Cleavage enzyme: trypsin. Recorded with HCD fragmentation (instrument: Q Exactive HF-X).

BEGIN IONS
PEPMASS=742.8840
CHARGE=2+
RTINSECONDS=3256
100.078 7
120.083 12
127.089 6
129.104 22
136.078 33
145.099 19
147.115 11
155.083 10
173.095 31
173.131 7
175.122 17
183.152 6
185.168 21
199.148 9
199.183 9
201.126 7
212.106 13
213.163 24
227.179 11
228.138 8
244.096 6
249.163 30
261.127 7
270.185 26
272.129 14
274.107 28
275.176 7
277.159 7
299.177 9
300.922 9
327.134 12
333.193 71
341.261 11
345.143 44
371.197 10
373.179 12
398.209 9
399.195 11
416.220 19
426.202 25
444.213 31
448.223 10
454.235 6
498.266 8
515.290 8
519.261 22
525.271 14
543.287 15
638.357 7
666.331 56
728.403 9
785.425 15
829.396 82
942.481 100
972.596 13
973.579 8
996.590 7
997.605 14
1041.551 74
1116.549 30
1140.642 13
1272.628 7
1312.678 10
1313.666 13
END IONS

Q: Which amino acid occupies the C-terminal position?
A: R, that is, arginine.

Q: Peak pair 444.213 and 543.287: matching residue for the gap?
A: It works out to 99.074, which fits valine (V) (residue mass 99.068).

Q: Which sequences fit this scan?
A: ATGDVVLYFADGTR
Confidence: very high

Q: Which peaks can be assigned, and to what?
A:
120.083	Imm-F
136.078	Imm-Y
145.099	a2
155.083	b2-H2O
173.095	b2
175.122	y1
185.168	int VL-CO
199.148	int VV
212.106	b3-H2O
213.163	int VL
244.096	int ADG
249.163	int LY-CO
272.129	int GDV
274.107	int TGD
277.159	int LY
327.134	b4-H2O
333.193	y3
345.143	b4
371.197	int GDVV
373.179	int TGDV
416.220	a5
426.202	b5-H2O
444.213	b5
448.223	y4
515.290	a6
519.261	y5
525.271	b6-H2O
543.287	b6
638.357	b7-H2O
666.331	y6
829.396	y7
942.481	y8
1041.551	y9
1312.678	y12

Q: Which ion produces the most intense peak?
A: The signal at m/z 942.481 corresponds to y8, namely the last 8 residues (LYFADGTR), charge 1+.

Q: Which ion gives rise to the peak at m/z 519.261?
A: m/z 519.261: y5, the last 5 residues (ADGTR), charge 1+.